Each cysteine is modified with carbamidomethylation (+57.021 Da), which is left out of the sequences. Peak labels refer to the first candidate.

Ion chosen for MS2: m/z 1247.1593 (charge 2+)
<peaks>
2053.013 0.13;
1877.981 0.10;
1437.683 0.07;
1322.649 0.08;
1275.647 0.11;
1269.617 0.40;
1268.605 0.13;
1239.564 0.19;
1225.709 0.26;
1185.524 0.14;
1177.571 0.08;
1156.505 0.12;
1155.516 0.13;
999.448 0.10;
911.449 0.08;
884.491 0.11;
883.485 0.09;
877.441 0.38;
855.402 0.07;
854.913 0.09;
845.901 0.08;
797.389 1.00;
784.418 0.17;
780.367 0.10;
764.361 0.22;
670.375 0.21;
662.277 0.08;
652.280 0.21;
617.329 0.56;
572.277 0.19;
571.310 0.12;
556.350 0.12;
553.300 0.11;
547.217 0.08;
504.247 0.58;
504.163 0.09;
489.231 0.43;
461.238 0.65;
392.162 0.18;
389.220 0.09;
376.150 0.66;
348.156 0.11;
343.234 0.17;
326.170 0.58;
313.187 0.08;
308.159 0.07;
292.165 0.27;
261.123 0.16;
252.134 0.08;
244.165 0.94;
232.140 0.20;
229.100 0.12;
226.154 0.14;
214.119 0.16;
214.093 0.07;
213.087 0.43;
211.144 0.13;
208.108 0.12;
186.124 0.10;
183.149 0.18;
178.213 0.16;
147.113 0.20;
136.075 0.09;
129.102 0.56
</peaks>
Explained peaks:
- 244.17: y2
- 376.15: internal PDY
- 461.24: a4
- 326.17: b3
- 504.25: internal PDYK
- 129.10: y1-H2O
- 617.33: b5
- 489.23: b4
- 877.44: b7
- 1225.71: y12
- 764.36: internal PDYKPY
- 652.28: internal PYPMY
- 147.11: y1
- 392.16: internal YPM
- 183.15: a2
- 343.23: y3
- 226.15: y2-H2O
- 1268.61: b10
- 211.14: b2
- 571.31: internal PATTSL
- 556.35: y5
- 854.91: b15-NH3++
- 389.22: internal YKP
- 136.08: Y immonium
- 911.45: b16-NH3++
- 313.19: internal VNV
- 308.16: b3-H2O
Candidate: LPDYKPYPMYPATTSLVNVVPK, 0.90
Modifications: none; Formula: C118H181N25O32S; Calculated monoisotopic mass: 2492.3025 Da; Share of listed intensity explained: 57%; Residues whose order the peaks leave open: L1-P2, P6-Y7, P8-Y10, P11-V17, N18-V19

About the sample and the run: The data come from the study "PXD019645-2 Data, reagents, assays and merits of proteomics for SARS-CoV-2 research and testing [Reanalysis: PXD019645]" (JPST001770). The proteins had been digested by trypsin. These spectra were measured on Orbitrap Fusion Lumos.